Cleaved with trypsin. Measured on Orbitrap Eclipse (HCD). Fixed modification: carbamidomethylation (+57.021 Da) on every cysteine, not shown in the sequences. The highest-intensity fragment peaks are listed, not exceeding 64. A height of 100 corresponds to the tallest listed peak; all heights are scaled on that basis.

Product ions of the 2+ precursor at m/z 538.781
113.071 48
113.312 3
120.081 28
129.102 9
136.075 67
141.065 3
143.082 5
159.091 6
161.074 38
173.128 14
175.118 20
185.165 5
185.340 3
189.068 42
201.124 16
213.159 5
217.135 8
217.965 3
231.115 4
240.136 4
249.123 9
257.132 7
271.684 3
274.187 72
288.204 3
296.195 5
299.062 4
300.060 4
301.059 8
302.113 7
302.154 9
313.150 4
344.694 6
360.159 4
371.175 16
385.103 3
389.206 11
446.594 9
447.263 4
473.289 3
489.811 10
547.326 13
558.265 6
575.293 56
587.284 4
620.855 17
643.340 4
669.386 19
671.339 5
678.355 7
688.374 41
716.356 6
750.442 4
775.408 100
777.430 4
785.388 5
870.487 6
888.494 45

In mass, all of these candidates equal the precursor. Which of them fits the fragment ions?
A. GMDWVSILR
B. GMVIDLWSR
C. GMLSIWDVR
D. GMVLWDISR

Which one? C, GMLSIWDVR. Matching the b and y ions to the spectrum gives 4 for A, 3 for B, 9 for C and 3 for D.

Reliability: near certain
Assigned peaks: 775.408 is y6 | 274.187 is y2 | 575.293 is y4 | 888.494 is y7 | 189.068 is b2 | 688.374 is y5 | 161.074 is a2 | 175.118 is y1 | 201.124 is int. LS | 371.175 is b4-H2O | 173.128 is int. LS-CO | 302.154 is b3 | 302.113 is int. WD | 344.694 is y5^2+ | 159.091 is imm. W | 870.487 is y7-H2O | 558.265 is y4-NH3 | 671.339 is y5-NH3